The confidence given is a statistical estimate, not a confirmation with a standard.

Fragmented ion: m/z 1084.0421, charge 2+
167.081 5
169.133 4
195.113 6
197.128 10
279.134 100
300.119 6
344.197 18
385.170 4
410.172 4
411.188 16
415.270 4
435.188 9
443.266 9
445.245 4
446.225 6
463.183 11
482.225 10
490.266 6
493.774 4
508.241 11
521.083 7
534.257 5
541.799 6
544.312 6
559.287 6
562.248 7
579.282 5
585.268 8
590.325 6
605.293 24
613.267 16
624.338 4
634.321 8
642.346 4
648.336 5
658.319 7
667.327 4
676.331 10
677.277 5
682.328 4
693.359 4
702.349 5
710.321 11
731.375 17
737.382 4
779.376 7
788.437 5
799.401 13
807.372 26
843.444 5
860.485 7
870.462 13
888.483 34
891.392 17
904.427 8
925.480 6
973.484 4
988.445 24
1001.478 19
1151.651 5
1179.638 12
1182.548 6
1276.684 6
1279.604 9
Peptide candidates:
1. SKETPVFVPPPPPPTDAMPY [probable]
Calculated monoisotopic mass: 2166.0707 Da | Error: -0.5 ppm | Explained intensity: 56% | Protein's organism: Caenorhabditis elegans | Precursor neutral mass: 2166.070 Da | Termini: one end was not made by the enzyme
Fragment ions:
mz,ion
279.13,y2+
344.20,int. PVF
385.17,int. PTDA
410.17,y3+
411.19,int. PPTD
443.27,int. PVFV
445.25,int. TPVF
446.23,b4+
482.23,int. PPTDA
490.27,int. PPPPT
508.24,int. PPPTD
541.80,b10++
579.28,int. PPPTDA
590.33,b11++
605.29,int. PPPPTD
613.27,int. PPTDAM
624.34,b6-H2O+
642.35,b6+
860.49,a8+
888.48,b8+
891.39,y8+
988.45,y9+
1151.65,a11+
1179.64,b11+
1182.55,y11+
1276.68,b12+
1279.60,y12+

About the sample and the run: The sample was prepared from Caenorhabditis elegans. Sample conditions: strain: syp-4::ha(ie29); gfp::cosa-1(meIs8); genotype: HA-tagged SYP-4, GFP-tagged COSA-1; material: meiotic nuclei from germline; time: young adult (48 hours after L1); medium: peptone-enriched nematode growth medium with E. coli OP50; treatment: bait: anti-HA antibody (SYP-4::HA); extract: anti-HA immunoprecipitation, in-gel digestion. Proteolysis was carried out with chymotrypsin.